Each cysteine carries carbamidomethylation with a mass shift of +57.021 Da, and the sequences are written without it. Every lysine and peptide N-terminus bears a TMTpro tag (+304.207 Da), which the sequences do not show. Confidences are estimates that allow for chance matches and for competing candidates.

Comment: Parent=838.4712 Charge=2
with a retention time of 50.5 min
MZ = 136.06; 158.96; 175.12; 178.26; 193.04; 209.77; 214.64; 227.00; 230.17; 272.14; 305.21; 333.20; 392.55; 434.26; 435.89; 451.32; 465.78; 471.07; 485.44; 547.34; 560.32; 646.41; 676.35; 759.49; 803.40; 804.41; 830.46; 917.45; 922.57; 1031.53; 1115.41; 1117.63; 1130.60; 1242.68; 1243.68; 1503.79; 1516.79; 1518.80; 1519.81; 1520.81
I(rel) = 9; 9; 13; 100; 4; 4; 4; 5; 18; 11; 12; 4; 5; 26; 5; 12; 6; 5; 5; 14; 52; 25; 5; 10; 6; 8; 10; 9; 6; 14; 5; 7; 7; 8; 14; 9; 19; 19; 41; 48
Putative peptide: ELVLNGADTAVNR
Est. probability: 0.99
Modified residues: only the fixed ones
Molecular formula: C65[13C]7H123N19[15N]2O24
Theoretical neutral mass: 1674.9225 Da
Precursor mass error: +3.2 ppm
Bonds covered: 7 of 12
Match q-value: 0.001
Taxon: Mus musculus
Peak labels:
y1	175.12
y5	560.32
y8	803.40
y9	917.45
y12	1242.68
b1	434.26
b2	547.34
b3	646.41
b4	759.49
y2-NH3	272.14
cleaved tag	305.21

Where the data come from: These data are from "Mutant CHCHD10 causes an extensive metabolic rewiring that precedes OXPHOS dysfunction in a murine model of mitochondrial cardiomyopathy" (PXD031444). Organism: Mus musculus. Recorded for this sample: material: heart. The digestion used trypsin. Acquired on Orbitrap Fusion Lumos with HCD.